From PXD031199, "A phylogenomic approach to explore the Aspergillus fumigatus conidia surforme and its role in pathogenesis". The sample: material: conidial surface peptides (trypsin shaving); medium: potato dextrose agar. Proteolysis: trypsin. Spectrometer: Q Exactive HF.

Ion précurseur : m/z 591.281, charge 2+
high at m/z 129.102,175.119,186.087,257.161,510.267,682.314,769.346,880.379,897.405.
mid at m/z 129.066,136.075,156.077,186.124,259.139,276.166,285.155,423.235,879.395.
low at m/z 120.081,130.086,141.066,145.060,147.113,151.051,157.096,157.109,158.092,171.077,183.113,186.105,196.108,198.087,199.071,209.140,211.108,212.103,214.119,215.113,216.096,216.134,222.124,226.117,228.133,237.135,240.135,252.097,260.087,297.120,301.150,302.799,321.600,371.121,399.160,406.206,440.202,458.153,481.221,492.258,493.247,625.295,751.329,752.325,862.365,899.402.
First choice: AGGVQSGDSFTR, 0.99
Matched intensity: 80%
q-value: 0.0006
Measured neutral mass: 1180.547 Da
Order not shown by the fragments: A1-G2
What each peak is:
120.081	immonium F
129.066	b2
129.102	internal GV-CO
145.060	internal SG
157.096	internal GV
157.109	y1-H2O
158.092	a3
175.119	y1
186.087	b3
198.087	internal QS-H2O
214.119	internal GGV
216.096	internal QS
228.133	internal VQ
257.161	a4
259.139	y2-NH3
260.087	internal SGD
276.166	y2
285.155	b4
406.206	y3-NH3
423.235	y3
440.202	y8-H2O++
492.258	y4-H2O
510.267	y4
625.295	y5
682.314	y6
752.325	y7-NH3
769.346	y7
879.395	y8-H2O
880.379	y8-NH3
897.405	y8